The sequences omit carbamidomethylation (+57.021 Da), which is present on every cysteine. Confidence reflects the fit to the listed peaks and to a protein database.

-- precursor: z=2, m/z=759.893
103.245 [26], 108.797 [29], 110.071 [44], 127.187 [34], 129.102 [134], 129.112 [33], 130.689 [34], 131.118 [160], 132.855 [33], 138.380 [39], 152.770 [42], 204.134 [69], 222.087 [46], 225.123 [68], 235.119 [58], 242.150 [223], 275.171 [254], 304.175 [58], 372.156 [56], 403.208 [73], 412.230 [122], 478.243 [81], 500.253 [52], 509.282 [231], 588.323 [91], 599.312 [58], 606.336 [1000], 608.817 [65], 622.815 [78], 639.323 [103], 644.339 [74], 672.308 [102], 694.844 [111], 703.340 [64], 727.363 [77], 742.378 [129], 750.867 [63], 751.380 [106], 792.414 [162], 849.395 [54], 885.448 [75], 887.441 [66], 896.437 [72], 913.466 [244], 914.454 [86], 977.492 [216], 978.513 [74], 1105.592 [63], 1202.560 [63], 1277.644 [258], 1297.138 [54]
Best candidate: LQGDKGQWPPHAGK
Match probability: 99%
Chemical formula: C68H103N21O19; Calculated monoisotopic mass: 1517.7739 Da; Cleavages seen: 10 of 13; Protein: Lipopolysaccharide-responsive and beige-like anchor protein (Lrba, Q9ESE1); Residues: 176-189; Taxon: Mus musculus; Measured neutral mass: 1517.771 Da; Order not fixed by the main ion series: L1-Q2, G3-D4, G13-K14
Interpreted peaks: 204.134 = y(2); 275.171 = y(3); 412.230 = y(4); 509.282 = y(5); 606.336 = y(6); 792.414 = y(7); 977.492 = y(9); 1105.592 = y(10); 1277.644 = y(12); 639.323 = y(12) 2+; 242.150 = b(2); 599.312 = b(6); 622.815 = b(11) 2+; 129.102 = y(1)-H2O; 694.844 = y(13)-NH3 2+; 225.123 = b(2)-NH3; 751.380 = p-NH3 2+; 235.119 = internal PH; 403.208 = internal PPHA; 110.071 = Imm-H

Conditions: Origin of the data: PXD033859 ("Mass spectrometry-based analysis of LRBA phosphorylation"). Organism(s): Mus musculus. Myc-tagged LRBA was overexpressed with the vasopressin V2 receptor in HEK293T cells and treated with the V2R agonist dDAVP or vehicle. LRBA was pulled down, gel-separated and digested with different proteases to map phosphorylation sites. Anti-Myc bead pull-down, SDS-PAGE gel band excision, reduction/alkylation, digestion with trypsin, chymotrypsin or elastase, C18 nanoLC, Orbitrap Fusion Lumos data-dependent MS/MS. Experimental condition: strain: HEK293T; extract: trypsin digest. The peptides come from proteins digested with trypsin. Mass spectrometer: Orbitrap Fusion Lumos.